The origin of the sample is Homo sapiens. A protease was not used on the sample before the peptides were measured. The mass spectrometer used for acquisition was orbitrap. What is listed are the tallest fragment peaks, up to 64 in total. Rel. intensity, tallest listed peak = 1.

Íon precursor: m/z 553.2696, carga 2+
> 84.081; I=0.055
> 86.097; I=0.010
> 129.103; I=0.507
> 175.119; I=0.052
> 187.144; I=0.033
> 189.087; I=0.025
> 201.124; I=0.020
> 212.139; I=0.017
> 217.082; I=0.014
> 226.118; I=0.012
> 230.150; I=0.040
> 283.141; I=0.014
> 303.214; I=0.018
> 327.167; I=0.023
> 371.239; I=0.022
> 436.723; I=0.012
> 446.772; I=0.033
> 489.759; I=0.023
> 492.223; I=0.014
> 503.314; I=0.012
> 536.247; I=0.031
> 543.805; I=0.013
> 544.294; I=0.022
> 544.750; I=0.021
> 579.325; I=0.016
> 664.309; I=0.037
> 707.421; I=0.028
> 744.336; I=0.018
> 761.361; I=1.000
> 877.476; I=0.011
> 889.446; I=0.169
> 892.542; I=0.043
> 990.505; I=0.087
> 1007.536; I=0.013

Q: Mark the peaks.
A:
- 175.119: y1 +R
- 536.247: y4 +TME
- 664.309: y5 +Q
- 761.361: y6 +P
- 990.505: y8 +TK
- 217.082: b2 +DT
- 744.336: y6-NH3
- 436.723: y7-NH3++
- 327.167: b3-H2O
- 189.087: a2
- 212.139: internal TK-H2O
- 226.118: internal PQ
- 230.150: internal TK
- 84.081: Imm-K-NH3

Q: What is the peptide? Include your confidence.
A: DTKPQTMER [99%]